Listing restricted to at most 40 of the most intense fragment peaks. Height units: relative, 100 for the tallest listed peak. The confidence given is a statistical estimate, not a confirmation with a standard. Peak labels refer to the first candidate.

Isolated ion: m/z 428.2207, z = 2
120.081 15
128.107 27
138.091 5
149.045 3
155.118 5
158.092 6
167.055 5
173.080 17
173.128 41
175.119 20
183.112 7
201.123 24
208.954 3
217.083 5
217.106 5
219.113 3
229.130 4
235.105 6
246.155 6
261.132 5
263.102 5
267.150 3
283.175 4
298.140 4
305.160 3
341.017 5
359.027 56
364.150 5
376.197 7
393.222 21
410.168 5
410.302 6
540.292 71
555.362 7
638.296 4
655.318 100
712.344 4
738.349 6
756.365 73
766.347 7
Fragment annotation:
y1 +R 175.119
y2 +A 246.155
y3 +F 393.222
y4 +F 540.292
y5 +D 655.318
y6 +T 756.365
b2 +VT 201.123
y1-NH3 158.092
y2-NH3 229.130
y3-NH3 376.197
y5-NH3 638.296
y6-H2O 738.349
b2-H2O 183.112
b3-H2O 298.140
a2 173.128
int TD 217.083
int FA 219.113
int DF-CO 235.105
int DF 263.102
int TDF 364.150
int DFF 410.168
immonium F 120.081
Potential peptides:
* VTDFFAR - very high, 99%
PTMs: none | Elemental formula: C40H58N10O11 | Monoisotopic mass: 854.4287 Da | Error: -2.1 ppm | Share of listed intensity explained: 72% | Backbone bonds with an ion: 6 of 6 | From protein: DNA replication factor Cdt1 (CDT1, Q9H211) | Protein's organism: Homo sapiens | Residues the ladder does not order: none

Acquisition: Organism of origin: Homo sapiens. For digestion, trypsin was used. Precursors were fragmented using HCD.